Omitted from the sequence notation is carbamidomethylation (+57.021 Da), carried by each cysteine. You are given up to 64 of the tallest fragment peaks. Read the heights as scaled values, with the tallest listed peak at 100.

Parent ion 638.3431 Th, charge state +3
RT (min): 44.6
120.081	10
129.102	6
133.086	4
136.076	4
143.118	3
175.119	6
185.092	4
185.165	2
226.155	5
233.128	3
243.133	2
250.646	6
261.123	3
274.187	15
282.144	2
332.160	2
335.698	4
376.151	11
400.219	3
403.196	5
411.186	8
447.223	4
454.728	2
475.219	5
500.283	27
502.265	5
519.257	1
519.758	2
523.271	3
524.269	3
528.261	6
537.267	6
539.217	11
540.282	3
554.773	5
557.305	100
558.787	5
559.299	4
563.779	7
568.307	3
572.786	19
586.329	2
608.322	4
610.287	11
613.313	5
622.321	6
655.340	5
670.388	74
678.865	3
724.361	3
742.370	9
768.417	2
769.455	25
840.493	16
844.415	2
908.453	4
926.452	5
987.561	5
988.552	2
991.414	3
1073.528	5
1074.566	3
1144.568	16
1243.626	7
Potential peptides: {"PKSSPASSPSFAVLGPEVR": "99%"}
Theoretical neutral mass: 1912.0054 Da | Precursor error: +1.1 ppm | Cleavages seen: 13 of 18 | From protein: Putative uncharacterized protein LINC02875 (LINC02875, Q86X59) | Location: 28-46 | Organism: Homo sapiens | Neutral mass: 1912.007 Da
Fragment annotation: y1 at 175.119, y2 at 274.187, y4 at 500.283, y4 2+ at 250.646, y5 at 557.305, y6 at 670.388, y6 2+ at 335.698, y7 at 769.455, y8 at 840.493, y9 at 987.561, y11 2+ at 586.329, b2 at 226.155, b4 at 400.219, b6 at 568.307, b7 at 655.340, b8 at 742.370, b10 at 926.452, b11 at 1073.528, b11 2+ at 537.267, b12 at 1144.568, b12 2+ at 572.786, b13 at 1243.626, b13 2+ at 622.321, b14 2+ at 678.865, y5-NH3 at 540.282, b8-H2O at 724.361, b10-H2O at 908.453, b10-H2O 2+ at 454.728, b11-H2O 2+ at 528.261, b12-H2O 2+ at 563.779, b13-H2O 2+ at 613.313, internal-SP at 185.092, internal-PSF at 332.160, internal-PSFA at 403.196, internal-PSFAV at 502.265, imm F at 120.081

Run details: Material from Homo sapiens was analysed. Fragmentation mode: HCD.